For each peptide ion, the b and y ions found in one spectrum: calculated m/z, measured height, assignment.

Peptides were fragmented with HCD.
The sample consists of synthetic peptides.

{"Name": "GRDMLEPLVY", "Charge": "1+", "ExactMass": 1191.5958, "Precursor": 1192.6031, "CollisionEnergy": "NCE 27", "mz": [182.081,214.130,329.157,460.197,491.286,573.281,702.324,912.461,1011.529], "ab": [2,6,14,3,23,8,100,6,45], "ion": ["y1","b2","b3","b4","y4","b5","b6","b8","b9"]}

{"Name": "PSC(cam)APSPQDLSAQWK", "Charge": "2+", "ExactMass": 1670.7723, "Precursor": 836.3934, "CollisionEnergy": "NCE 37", "mz": [147.113,185.092,333.192,345.123,416.160,461.251,513.213,532.288,536.775,580.291,600.245,619.320,628.817,732.404,825.356,847.431,940.383,975.489,1053.467,1072.542,1159.574,1256.627,1327.664,1339.595,1574.727], "ab": [16,50,58,100,59,15,6,32,35,4,11,52,5,39,4,31,10,8,2,82,22,85,11,2,2], "ion": ["y1","b2","y2","b3","b4","y3","b5","y4","y9++","y10++","b6","y5","y11++","y6","b8","y7","b9","y8","b10","y9","y10","y11","y12","b13","y14"]}

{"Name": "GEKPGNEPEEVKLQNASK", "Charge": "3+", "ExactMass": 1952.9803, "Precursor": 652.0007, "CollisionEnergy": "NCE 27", "mz": [147.113,234.145,315.166,444.269,621.838,660.367,704.359,712.326,771.892,788.462,820.418,938.421,1242.669], "ab": [4,4,4,7,7,7,3,4,7,4,100,4,4], "ion": ["y1","y2","b3","y8++","y11++","y6","b13++","b7","y14++","y7","y15++","b9","y11"]}

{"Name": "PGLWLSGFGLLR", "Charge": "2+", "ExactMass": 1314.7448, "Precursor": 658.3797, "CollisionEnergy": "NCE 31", "mz": [155.081,175.119,268.166,454.245,458.309,567.329,662.398,749.430,862.515,1048.594,1161.678,1218.699], "ab": [51,13,74,33,9,26,36,100,91,71,13,24], "ion": ["b2","y1","b3","b4","y4","b5","y6","y7","y8","y9","y10","y11"]}

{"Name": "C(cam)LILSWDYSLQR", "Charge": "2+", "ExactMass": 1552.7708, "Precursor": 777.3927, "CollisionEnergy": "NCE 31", "mz": [175.119,274.122,303.178,387.206,416.262,500.290,503.294,666.357,781.384,967.463,1054.495,1167.579,1280.663], "ab": [13,96,1,65,2,2,9,36,23,39,100,75,39], "ion": ["y1","b2","y2","b3","y3","b4","y4","y5","y6","y7","y8","y9","y10"]}

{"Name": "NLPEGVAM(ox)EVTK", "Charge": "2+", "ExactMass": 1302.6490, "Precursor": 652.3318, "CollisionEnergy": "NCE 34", "mz": [147.113,228.134,248.160,325.187,347.229,454.230,476.271,538.768,595.310,623.307,694.344,793.412,850.434,979.477,1076.529], "ab": [11,19,18,7,5,7,8,100,2,12,38,9,73,42,66], "ion": ["y1","b2","y2","b3","y3","b4","y4","y10++","y11++","y5","y6","y7","y8","y9","y10"]}

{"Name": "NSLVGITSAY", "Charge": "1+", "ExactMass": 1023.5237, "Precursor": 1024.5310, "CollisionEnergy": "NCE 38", "mz": [182.081,202.082,253.118,315.166,414.235,471.256,554.282,584.340], "ab": [14,62,11,100,9,12,2,2], "ion": ["y1","b2","y2","b3","b4","b5","y5","b6"]}

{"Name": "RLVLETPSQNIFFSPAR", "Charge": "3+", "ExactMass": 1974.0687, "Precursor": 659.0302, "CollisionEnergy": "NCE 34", "mz": [175.119,270.192,343.209,356.721,369.261,430.241,448.764,482.345,512.793,540.285,569.814,577.309,611.388,626.356,632.328,712.435,724.378,747.373,837.462,896.520,951.505,1024.579,1079.563,1138.621,1166.595,1251.706,1263.648], "ab": [14,2,14,2,7,26,2,11,2,3,9,49,34,5,2,59,100,1,16,10,16,12,3,21,3,2,2], "ion": ["y1","b2","y3","b6++","b3","y4","b8++","b4","b9++","y9++","b10++","y5","b5","b11++","y11++","b6","y6","y13++","y7","b8","y8","b9","y9","b10","y10","b11","y11"]}

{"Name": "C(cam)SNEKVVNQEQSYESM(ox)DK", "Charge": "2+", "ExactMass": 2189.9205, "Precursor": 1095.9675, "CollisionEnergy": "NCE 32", "mz": [147.113,248.070,262.140,362.113,491.155,496.207,619.250,625.250,718.319,788.313,817.387,850.893,875.345,931.430,1003.404,1059.489,1132.446,1188.531,1374.548,1473.616,1572.685], "ab": [7,13,7,32,76,71,43,37,100,28,85,10,49,15,24,9,25,9,37,36,10], "ion": ["y1","b2","y2","b3","b4","y4","b5","y5","b6","y6","b7","y14++","y7","b8","y8","b9","y9","b10","y11","y12","y13"]}

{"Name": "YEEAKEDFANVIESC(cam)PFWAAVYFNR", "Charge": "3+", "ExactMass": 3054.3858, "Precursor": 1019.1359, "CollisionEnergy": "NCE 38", "mz": [175.119,289.162,293.113,422.156,436.230,493.193,599.294,648.791,698.362,750.330,769.399,840.436,865.357,1012.426,1026.516,1083.463,1173.584,1197.506,1270.637,1296.574,1430.667,1517.699,1646.742], "ab": [30,10,33,13,16,11,53,5,22,9,44,65,10,14,41,17,16,21,100,17,18,19,11], "ion": ["y1","y2","b2","b3","y3","b4","y4","b11++","y5","b6","y6","y7","b7","b8","y8","b9","y9","b10","y10","b11","y11","y12","y13"]}

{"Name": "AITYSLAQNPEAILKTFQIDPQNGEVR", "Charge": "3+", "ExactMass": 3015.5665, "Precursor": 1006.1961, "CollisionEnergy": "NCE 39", "mz": [175.119,185.128,274.187,286.176,403.230,449.239,460.251,514.262,536.271,574.294,649.356,702.349,702.353,766.397,799.406,822.939,848.451,914.433,1027.517,1149.098,1155.575,1302.644,1403.691,1531.786,1644.870,1757.954,1828.992], "ab": [9,16,11,8,2,1,3,1,2,3,1,1,1,1,100,1,1,4,3,1,2,4,6,3,2,1,1], "ion": ["y1","b2","y2","b3","y3","b4","y4","y9++","b5","y5","b6","y12++","y6","y13++","y7","y14++","b8","y8","y9","y20++","y10","y11","y12","y13","y14","y15","y16"]}

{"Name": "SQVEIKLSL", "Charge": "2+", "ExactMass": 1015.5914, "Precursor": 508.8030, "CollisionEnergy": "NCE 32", "mz": [132.102,216.098,219.134,315.166,332.218,401.258,444.209,460.313,557.293,573.397,702.440,798.472,801.508,885.504], "ab": [11,100,13,11,3,1,6,27,3,19,21,4,29,2], "ion": ["y1","b2","y2","b3","y3","y7++","b4","y4","b5","y5","y6","b7","y7","b8"]}

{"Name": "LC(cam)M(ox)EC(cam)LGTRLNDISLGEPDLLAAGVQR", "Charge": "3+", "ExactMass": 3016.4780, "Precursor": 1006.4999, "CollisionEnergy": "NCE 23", "mz": [175.119,274.122,303.178,421.157,459.267,520.298,530.305,550.200,584.820,601.342,682.810,713.388,714.426,796.865,823.315,827.510,840.381,896.923,925.434,989.955,1039.589,1098.093,1152.537,1168.632,1225.654,1425.770], "ab": [20,8,23,3,12,30,14,3,3,17,4,6,14,16,4,8,17,12,13,56,100,9,8,9,35,10], "ion": ["y1","b2","y2","b3","y4","y10++","y5","b4","y11++","y6","b11++","y14++","y7","b13++","b6","y8","b14++","b15++","b16++","b17++","y10","y21++","b20++","y11","y12","y14"]}